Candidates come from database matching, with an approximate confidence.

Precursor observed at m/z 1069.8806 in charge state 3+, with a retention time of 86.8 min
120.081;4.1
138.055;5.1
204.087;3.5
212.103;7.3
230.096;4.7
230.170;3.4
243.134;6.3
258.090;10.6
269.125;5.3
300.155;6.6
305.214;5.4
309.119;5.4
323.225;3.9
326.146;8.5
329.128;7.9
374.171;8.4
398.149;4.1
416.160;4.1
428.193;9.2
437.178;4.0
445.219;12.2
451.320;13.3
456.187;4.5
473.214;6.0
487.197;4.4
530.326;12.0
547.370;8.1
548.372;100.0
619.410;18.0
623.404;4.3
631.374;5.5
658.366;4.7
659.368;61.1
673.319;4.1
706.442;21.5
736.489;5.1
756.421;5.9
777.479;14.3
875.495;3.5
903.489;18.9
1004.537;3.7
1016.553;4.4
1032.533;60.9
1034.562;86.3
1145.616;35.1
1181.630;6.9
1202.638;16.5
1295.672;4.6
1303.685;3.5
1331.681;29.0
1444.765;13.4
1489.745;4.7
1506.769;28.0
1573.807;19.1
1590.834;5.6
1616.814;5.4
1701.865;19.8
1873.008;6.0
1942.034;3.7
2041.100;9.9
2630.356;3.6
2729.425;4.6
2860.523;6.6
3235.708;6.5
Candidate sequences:
* (+304.21)-PQEPFELGELEQPNGGFPC(+57.02)ASAPK(+304.21), very high, 99%
Chemical formula: C131[13C]14H221N31[15N]4O44S
Calculated monoisotopic mass: 3206.6203 Da
Share of listed intensity explained: 85%
Bond coverage: 19 of 23
Protein: Endophilin-A2 (Sh3gl1, O35964)
Taxon: Rattus norvegicus
Observed mass: 3206.620 Da
Identified fragments:
120.081;4.1 <imm. F>
138.055;5.1 <unassigned>
204.087;3.5 <unassigned>
212.103;7.3 <internal PN>
230.096;4.7 <internal PC(+57.02)-CO>
230.170;3.4 <unassigned>
243.134;6.3 <internal EL>
258.090;10.6 <internal PC(+57.02)>
269.125;5.3 <internal PNG>
300.155;6.6 <internal ELG>
305.214;5.4 <tag ion>
309.119;5.4 <unassigned>
323.225;3.9 <unassigned>
326.146;8.5 <internal PNGG>
329.128;7.9 <internal PC(+57.02)A>
374.171;8.4 <internal EPF>
398.149;4.1 <unassigned>
416.160;4.1 <internal PC(+57.02)AS>
428.193;9.2 <unassigned>
437.178;4.0 <unassigned>
445.219;12.2 <unassigned>
451.320;13.3 <y1>
456.187;4.5 <unassigned>
473.214;6.0 <internal PNGGF>
487.197;4.4 <internal PC(+57.02)ASA>
530.326;12.0 <b2>
547.370;8.1 <unassigned>
548.372;100.0 <y2>
619.410;18.0 <y3>
623.404;4.3 <unassigned>
631.374;5.5 <a3>
658.366;4.7 <unassigned>
659.368;61.1 <b3>
673.319;4.1 <internal PFELGE>
706.442;21.5 <y4>
736.489;5.1 <unassigned>
756.421;5.9 <b4>
777.479;14.3 <y5>
875.495;3.5 <a5>
903.489;18.9 <b5>
1004.537;3.7 <a6>
1016.553;4.4 <y7-H2O>
1032.533;60.9 <b6>
1034.562;86.3 <y7>
1145.616;35.1 <b7>
1181.630;6.9 <y8>
1202.638;16.5 <b8>
1295.672;4.6 <y10>
1303.685;3.5 <a9>
1331.681;29.0 <b9>
1444.765;13.4 <b10>
1489.745;4.7 <y12-NH3>
1506.769;28.0 <y12>
1573.807;19.1 <b11>
1590.834;5.6 <unassigned>
1616.814;5.4 <y13-H2O>
1701.865;19.8 <b12>
1873.008;6.0 <unassigned>
1942.034;3.7 <unassigned>
2041.100;9.9 <unassigned>
2630.356;3.6 <unassigned>
2729.425;4.6 <unassigned>
2860.523;6.6 <unassigned>
3235.708;6.5 <unassigned>

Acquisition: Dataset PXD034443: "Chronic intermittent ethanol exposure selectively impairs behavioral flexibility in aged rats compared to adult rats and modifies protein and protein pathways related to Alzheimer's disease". The biological source of the sample is Rattus norvegicus. Enzyme used for proteolysis: trypsin. Spectrometer: Q Exactive HF.